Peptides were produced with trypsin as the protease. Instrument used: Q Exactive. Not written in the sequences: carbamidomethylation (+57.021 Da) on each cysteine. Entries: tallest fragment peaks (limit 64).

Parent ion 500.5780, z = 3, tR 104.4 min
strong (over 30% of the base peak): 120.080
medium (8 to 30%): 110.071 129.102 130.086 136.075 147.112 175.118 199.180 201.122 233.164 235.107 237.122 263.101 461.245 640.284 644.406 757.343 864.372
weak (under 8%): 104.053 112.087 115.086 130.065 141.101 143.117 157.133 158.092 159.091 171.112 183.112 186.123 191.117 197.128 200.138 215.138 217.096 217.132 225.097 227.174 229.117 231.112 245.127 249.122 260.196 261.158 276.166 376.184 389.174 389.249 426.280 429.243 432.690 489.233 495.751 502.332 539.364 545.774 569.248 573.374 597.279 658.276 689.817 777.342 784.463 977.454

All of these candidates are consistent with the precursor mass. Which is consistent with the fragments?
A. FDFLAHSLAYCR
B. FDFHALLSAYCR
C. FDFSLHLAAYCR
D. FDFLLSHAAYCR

Choice D, FDFLLSHAAYCR.

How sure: highly likely
Annotated peaks:
175.118  y1 +R
569.248  y4 +AYC
640.284  y5 +A
777.342  y6 +H
389.174  y6^2+
864.372  y7 +S
432.690  y7^2+
977.454  y8 +L
489.233  y8^2+
545.774  y9^2+ +L
263.101  b2 +FD
158.092  y1-NH3
235.107  a2
183.112  int. LS-H2O
199.180  int. LL-CO
201.122  int. LS
225.097  int. SH
227.174  int. LL
233.164  int. FL-CO
261.158  int. FL
376.184  int. DFL
110.071  Imm-H
112.087  Imm-R-NH3
120.080  Imm-F
136.075  Imm-Y